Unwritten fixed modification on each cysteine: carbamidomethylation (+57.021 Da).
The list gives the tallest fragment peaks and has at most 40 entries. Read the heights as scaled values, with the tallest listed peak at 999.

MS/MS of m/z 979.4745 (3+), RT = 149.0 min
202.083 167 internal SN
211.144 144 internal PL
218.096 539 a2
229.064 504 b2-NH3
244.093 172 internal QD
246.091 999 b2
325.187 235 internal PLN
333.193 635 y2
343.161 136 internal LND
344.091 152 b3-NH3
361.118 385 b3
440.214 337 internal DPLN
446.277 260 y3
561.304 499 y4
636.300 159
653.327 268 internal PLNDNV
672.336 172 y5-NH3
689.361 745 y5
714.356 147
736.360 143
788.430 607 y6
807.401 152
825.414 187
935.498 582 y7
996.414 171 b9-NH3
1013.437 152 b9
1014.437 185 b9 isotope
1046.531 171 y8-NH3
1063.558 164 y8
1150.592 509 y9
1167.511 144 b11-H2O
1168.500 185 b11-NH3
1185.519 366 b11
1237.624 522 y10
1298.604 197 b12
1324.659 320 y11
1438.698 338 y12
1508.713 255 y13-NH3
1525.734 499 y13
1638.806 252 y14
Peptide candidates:
#1 NMDPLNDNVTALLSNSSSQFVQDLWK, probability 99%
Modifications: none | Formula: C127H198N34O44S | Theoretical neutral mass: 2935.4022 Da | Error: -0.2 ppm | Explained intensity: 94% | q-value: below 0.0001 | Taxon: Dicentrarchus labrax | Measured neutral mass: 2935.402 Da

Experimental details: The biological source of the sample is Dicentrarchus labrax. Protease for the digest: trypsin. Tandem mass spectra were obtained on Q Exactive.